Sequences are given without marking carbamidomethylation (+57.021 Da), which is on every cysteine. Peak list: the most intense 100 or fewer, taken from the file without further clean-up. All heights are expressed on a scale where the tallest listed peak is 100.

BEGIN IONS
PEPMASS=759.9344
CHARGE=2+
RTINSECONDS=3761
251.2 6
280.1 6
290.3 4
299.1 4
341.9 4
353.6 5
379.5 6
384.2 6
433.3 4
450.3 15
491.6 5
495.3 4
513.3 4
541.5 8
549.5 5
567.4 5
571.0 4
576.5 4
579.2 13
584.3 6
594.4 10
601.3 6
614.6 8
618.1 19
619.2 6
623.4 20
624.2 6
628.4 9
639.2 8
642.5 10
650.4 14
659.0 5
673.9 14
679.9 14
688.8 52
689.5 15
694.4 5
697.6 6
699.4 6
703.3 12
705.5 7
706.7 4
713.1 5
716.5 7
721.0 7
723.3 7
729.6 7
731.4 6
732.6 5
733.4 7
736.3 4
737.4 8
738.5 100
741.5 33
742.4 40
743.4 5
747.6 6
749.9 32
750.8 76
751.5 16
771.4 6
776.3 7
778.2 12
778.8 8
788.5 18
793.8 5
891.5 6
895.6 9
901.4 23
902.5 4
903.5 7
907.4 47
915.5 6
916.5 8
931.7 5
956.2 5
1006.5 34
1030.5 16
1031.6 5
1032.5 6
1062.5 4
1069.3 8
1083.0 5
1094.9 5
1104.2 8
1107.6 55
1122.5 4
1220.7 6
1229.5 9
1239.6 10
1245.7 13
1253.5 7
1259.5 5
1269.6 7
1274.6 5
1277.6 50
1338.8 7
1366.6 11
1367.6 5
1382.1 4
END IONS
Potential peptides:
  IQGLTVEQAEAVVR[+6.0201] - 0.99
PTMs: a heavy SILAC label on R14; Molecular formula: C59[13C]6H113N19O22; Mass error: +2.2 ppm; Share of listed intensity explained: 36%; Bonds covered: 12 of 13; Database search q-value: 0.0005; Source protein: Cytoplasmic dynein 1 heavy chain 1 (Dync1h1, Q9JHU4); Position in protein: 3922-3935; Taxon: Mus musculus; Stretches of unproven order: A11-V12
Matched peaks:
mz,ion
750.8,parent-H2O++
1107.6,y10
1277.6,y12
907.4,y8
1006.5,y9
741.5,b7
450.3,y4
650.4,y6
579.2,y5
778.2,y7
703.3,y13++
594.4,b6-H2O
1239.6,b12
1338.8,b13
723.3,b7-H2O
384.2,a4
584.3,a6
280.1,y2
1220.7,y11
299.1,b3
433.3,y4-NH3
513.3,b5
495.3,b5-H2O
1122.5,b11-H2O

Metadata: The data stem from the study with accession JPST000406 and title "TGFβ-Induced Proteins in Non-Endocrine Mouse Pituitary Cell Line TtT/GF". The sample originates from Mus musculus. Conditions of this sample: strain: TtT/GF; material: cultured cells; silac mix: vehicle (light) and SB431542 TGFβ receptor I inhibitor (heavy); fraction: fraction 4. For digestion, trypsin was used. MS used: LTQ Orbitrap. Fragments were measured at unit resolution, so match them within 0.5 m/z.